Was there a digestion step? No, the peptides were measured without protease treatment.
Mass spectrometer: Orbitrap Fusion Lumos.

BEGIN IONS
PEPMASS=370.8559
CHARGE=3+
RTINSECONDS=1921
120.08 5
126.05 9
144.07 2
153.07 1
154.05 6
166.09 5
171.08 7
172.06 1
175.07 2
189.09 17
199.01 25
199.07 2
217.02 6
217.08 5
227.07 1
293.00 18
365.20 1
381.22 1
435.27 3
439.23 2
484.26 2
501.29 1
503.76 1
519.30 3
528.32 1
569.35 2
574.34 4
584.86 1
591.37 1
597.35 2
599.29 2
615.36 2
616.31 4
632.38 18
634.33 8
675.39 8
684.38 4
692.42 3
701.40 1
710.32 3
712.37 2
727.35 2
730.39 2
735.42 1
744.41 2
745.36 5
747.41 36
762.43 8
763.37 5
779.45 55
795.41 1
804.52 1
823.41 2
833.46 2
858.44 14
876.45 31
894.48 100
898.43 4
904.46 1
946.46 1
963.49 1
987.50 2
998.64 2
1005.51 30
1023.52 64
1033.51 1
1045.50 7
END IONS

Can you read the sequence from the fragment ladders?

Precursor (3+) at m/z 370.8559: neutral mass 1109.546 Da.

Reading from the C-terminal end, the y series starts at water plus a proton (19.018):
y1 166.09: +147.07 = F
y3 435.27: +269.18 = tentatively L/I + R, order unknown
y4 591.37: +156.10 = R
y5 692.42: +101.05 = T
y6 779.45: +87.03 = S
y7 894.48: +115.03 = D
y8 1023.52: +129.04 = E
Taking the last y ion from MH+ leaves 87.03 = S

These steps get as far as SEDSTR[gap 269.18]F, leaving the gaps open.

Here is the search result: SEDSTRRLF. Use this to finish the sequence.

269.18: RL, 269.185 by calculation
Whole peptide: calculated 1109.547 Da, measured 1109.546.

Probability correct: 99%
Peaks accounted for:
ion	m/z
y1	166.09
y3	435.27
y4	591.37
y5	692.42
y6	779.45
y7	894.48
y8	1023.52
b2	217.08
y4-17	574.34
y5-17	675.39
y6-17	762.43
y6-18(2+)	381.22
y7-17(2+)	439.23
y8-18	1005.51
b2-18	199.07
a2	189.09
STRR internal	501.29
imm(F)	120.08